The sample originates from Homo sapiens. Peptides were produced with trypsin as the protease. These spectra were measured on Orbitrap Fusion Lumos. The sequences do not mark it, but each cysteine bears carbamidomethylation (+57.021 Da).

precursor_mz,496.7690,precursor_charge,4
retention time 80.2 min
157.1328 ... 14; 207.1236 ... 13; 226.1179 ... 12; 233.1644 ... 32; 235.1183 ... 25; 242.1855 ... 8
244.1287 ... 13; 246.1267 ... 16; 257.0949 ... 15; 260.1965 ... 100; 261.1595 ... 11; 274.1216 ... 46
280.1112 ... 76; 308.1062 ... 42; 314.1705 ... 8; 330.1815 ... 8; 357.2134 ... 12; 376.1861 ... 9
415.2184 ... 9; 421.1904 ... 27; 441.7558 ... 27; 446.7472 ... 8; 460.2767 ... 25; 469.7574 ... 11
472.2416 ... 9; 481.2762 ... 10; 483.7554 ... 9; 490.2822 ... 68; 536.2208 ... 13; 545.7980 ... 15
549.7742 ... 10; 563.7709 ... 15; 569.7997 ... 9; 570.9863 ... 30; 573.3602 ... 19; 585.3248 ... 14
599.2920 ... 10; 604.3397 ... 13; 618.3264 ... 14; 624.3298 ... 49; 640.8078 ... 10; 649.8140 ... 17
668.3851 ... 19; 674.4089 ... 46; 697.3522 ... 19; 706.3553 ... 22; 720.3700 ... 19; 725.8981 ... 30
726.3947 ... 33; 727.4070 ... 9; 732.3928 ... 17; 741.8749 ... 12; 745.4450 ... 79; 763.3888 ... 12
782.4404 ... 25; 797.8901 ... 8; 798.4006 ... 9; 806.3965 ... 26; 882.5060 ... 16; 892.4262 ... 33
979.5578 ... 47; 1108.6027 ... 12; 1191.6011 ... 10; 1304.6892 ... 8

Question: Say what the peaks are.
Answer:
260.1965 y_2
460.2767 y_4
573.3602 y_5
674.4089 y_6
745.4450 y_7
882.5060 y_8
441.7558 y_8^2+
979.5578 y_9
490.2822 y_9^2+
1108.6027 y_10
604.3397 y_11^2+
668.3851 y_12^2+
725.8981 y_13^2+
782.4404 y_14^2+
570.9863 y_15^3+
624.3298 y_16^3+
274.1216 b_2
421.1904 b_3
706.3553 b_12^2+
242.1855 y_2-18
481.2762 y_9-18^2+
545.7980 y_10-18^2+
697.3522 b_12-18^2+
246.1267 a_2
207.1236 internal-PH-28
233.1644 internal-FL-28
235.1183 internal-PH
244.1287 internal-DK
261.1595 internal-FL
280.1112 internal-CF-28
308.1062 internal-CF
314.1705 internal-IAE
357.2134 internal-LDK
376.1861 internal-FLD
415.2184 internal-TIAE
472.2416 internal-DKVE
536.2208 internal-CFLD
726.3947 y_13^2+ M+1

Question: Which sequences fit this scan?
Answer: LCFLDKVEPHATIAEIK
P(correct): 0.99
Also possible: n/a

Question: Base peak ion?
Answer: m/z 260.1965 is assigned as y_2, that is, the last 2 residues (IK), charge 1+.